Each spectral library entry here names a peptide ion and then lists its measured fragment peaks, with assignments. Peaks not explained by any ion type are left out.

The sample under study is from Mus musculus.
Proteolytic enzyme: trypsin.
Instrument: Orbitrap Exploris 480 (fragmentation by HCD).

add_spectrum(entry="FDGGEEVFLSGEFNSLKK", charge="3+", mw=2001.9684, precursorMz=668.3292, ms2=[(159.08,7,"internal-GE-CO"),(187.07,9,"internal-GE"),(201.12,13,"internal-LS"),(235.11,32,"a2"),(241.08,7,"internal-EE-H2O"),(244.09,17,"internal-GGE"),(259.09,11,"internal-EE"),(263.10,29,"b2"),(275.21,15,"y2"),(373.14,19,"internal-GGEE"),(475.33,7,"y4"),(505.27,8,"y9^2"),(589.37,13,"y5"),(617.21,7,"b6-H2O"),(635.35,8,"y11^2"),(706.31,7,"a7"),(716.29,9,"b7-H2O"),(734.30,9,"b7"),(736.44,16,"y6"),(881.37,10,"b8"),(922.49,55,"y8"),(1009.53,100,"y9"),(1105.60,7,"y10-NH3"),(1122.60,39,"y10"),(1269.68,57,"y11"),(1368.75,10,"y12")])
Confidence in the match: 0.99